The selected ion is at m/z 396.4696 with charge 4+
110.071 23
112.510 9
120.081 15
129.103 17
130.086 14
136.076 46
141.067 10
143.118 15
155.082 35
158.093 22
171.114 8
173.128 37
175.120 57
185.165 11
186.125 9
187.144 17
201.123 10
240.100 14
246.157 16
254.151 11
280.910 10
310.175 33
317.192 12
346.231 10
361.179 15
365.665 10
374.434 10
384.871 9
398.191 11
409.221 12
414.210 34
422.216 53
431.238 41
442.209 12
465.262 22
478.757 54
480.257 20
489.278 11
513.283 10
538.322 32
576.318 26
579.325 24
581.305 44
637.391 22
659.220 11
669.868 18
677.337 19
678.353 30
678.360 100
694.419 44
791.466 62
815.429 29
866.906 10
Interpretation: LGVNH[Carbamidomethyl]HQIPVNAAR
Confidence: 30%
Other possibilities: LGVNHH[Carbamidomethyl]QIPVNAAR (30%); [Carbamidomethyl]-LGVNHHQIPVNAAR (15%)
The peaks do not settle the modification site.
Fragment ions, assuming the first:
110.071 → H immonium
143.118 → a2
158.093 → y1-NH3
171.114 → b2
175.120 → y1
246.157 → y2
317.192 → y3
414.210 → y4-NH3
422.216 → b7++
431.238 → y4
478.757 → b8++
513.283 → y5-NH3

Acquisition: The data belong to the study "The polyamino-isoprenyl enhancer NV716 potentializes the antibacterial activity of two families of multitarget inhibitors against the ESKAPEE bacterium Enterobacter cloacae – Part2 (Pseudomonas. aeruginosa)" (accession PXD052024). The sample was prepared from Pseudomonas aeruginosa BWHPSA046. Protein digestion was performed with trypsin. The experiment used Q Exactive Plus as its mass spectrometer. Where isotope peaks gave a fragment's charge, it was converted to its singly charged m/z.